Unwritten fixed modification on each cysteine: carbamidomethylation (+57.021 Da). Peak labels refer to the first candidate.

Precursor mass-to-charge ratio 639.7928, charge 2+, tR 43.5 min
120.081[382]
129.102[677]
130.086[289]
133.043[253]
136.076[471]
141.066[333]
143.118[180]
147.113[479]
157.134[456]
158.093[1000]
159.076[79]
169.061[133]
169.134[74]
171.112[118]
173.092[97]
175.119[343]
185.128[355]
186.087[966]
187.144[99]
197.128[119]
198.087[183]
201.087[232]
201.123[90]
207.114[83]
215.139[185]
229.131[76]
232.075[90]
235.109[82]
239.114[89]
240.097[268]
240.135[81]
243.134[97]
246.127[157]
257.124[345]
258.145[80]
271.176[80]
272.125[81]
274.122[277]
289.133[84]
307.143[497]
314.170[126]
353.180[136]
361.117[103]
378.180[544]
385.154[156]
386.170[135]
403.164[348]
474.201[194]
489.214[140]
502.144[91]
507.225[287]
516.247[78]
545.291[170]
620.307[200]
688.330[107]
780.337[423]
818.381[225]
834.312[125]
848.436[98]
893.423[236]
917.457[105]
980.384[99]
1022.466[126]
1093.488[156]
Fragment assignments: [(158.09, "a2+"), (186.09, "b2+"), (129.10, "y1-H2O+"), (378.18, "y3+"), (307.14, "y2+"), (147.11, "y1+"), (780.34, "y6+"), (403.16, "internal EIC"), (257.12, "b3+"), (130.09, "y1-NH3+"), (507.23, "y4+"), (274.12, "internal IC"), (240.10, "b3-NH3+"), (133.04, "C(cam) immonium"), (893.42, "y7+"), (201.09, "internal AE"), (620.31, "y5+"), (474.20, "internal AEIC"), (215.14, "internal EI-CO"), (246.13, "internal IC-CO"), (385.15, "internal EIC-H2O"), (489.21, "y4-H2O+"), (386.17, "b4+"), (169.06, "b2-NH3+"), (314.17, "internal AEI"), (1022.47, "y8+"), (361.12, "internal EAC"), (243.13, "internal EI"), (173.09, "internal AE-CO"), (232.08, "internal AC"), (239.11, "b3-H2O+"), (289.13, "y2-H2O+"), (272.13, "internal AAE"), (516.25, "internal EICL"), (229.13, "a3+")]
Possible sequences:
- NAAEICLEACK | secure, 99%
Modifications: only the fixed ones | Elemental formula: C51H87N15O19S2 | Monoisotopic mass: 1277.5744 Da | Share of listed intensity explained: 65% | Cleavages seen: 9 of 10 | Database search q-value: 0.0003 | Protein match: 2-dehydro-3-deoxy-phosphogluconate aldolase (TDE_0157, Q73RD2) | Location: 393-403 | Taxon: Treponema denticola | Precursor neutral mass: 1277.571 Da | Order not shown by the fragments: N1-A2

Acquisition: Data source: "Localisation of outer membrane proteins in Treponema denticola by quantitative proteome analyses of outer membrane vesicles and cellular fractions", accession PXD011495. Sample species: Treponema denticola ATCC 35405. Sample details: strain: ATCC 35405. The protease here was trypsin. Acquired on Q Exactive.